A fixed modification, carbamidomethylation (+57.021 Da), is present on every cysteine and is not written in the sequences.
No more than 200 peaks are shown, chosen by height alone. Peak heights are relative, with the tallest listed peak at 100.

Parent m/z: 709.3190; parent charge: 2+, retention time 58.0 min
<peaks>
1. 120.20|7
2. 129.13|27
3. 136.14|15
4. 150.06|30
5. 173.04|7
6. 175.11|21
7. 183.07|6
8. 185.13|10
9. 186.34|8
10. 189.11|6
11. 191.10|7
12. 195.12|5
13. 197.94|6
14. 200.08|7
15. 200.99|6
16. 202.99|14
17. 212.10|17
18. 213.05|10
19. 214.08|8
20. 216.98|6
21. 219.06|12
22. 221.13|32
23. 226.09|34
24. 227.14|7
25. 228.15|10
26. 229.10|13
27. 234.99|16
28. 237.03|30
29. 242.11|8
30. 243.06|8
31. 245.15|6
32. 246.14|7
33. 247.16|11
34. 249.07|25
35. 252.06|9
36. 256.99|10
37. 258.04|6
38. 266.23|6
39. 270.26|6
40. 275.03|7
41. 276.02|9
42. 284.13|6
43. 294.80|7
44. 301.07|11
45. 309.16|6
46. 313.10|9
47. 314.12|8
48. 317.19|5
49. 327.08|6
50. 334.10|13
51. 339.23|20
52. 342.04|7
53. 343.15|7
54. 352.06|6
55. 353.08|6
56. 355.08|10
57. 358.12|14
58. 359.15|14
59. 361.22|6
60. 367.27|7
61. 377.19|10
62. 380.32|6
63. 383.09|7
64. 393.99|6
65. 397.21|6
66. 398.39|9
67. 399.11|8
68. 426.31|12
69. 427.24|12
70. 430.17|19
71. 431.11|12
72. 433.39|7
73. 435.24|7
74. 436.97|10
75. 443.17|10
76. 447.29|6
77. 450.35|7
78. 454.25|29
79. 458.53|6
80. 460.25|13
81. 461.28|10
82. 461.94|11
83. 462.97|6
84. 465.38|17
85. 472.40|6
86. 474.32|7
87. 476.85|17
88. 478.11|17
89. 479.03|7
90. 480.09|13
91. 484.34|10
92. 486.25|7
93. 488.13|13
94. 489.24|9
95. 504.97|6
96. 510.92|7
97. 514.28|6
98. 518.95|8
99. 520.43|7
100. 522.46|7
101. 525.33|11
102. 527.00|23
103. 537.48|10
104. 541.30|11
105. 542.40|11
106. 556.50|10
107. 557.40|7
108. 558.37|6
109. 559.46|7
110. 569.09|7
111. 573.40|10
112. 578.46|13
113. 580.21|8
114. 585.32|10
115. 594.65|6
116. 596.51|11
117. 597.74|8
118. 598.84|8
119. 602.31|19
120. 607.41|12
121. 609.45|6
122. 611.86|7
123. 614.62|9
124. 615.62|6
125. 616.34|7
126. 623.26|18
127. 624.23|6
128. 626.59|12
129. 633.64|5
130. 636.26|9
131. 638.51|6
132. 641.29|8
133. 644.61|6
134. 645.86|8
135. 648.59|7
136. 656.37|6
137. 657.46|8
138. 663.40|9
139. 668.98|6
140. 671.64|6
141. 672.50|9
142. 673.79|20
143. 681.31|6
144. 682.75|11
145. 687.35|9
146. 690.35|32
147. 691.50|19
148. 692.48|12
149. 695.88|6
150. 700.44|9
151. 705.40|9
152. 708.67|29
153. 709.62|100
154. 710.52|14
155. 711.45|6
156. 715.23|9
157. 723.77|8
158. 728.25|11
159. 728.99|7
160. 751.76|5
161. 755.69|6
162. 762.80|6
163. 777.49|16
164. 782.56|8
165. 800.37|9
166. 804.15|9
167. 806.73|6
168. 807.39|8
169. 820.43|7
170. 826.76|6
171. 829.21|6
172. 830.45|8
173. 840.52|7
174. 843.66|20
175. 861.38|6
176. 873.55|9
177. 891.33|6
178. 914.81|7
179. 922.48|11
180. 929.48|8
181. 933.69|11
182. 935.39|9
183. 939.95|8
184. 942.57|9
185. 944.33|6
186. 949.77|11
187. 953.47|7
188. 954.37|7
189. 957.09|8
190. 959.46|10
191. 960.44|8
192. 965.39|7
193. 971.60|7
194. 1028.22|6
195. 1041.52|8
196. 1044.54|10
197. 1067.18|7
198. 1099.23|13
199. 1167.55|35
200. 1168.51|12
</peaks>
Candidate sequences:
- TFQTYSPQIDSM [99%]
Modifications: none | Calculated mass: 1416.6231 Da | Share of listed intensity explained: 17% | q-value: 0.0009 | Observed mass: 1416.623 Da | Specificity: one end was not made by the enzyme
Peaks accounted for: 120.20 -> imm. F, 136.14 -> imm. Y, 150.06 -> y1, 221.13 -> a2, 237.03 -> y2, 249.07 -> b2, 352.06 -> y3, 359.15 -> b3-H2O, 377.19 -> b3, 460.25 -> b4-H2O, 465.38 -> y4, 478.11 -> b4, 479.03 -> b4 13C, 623.26 -> b5-H2O, 641.29 -> b5, 690.35 -> y6, 691.50 -> y6 13C, 700.44 -> precursor-H2O++, 728.25 -> b6, 777.49 -> y7, 807.39 -> b7-H2O, 935.39 -> b8-H2O, 953.47 -> b8, 1041.52 -> y9

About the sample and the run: The digest was prepared with trypsin. Spectra were recorded on Orbitrap Fusion using HCD fragmentation. MS2 resolution: low (0.5 m/z tolerance).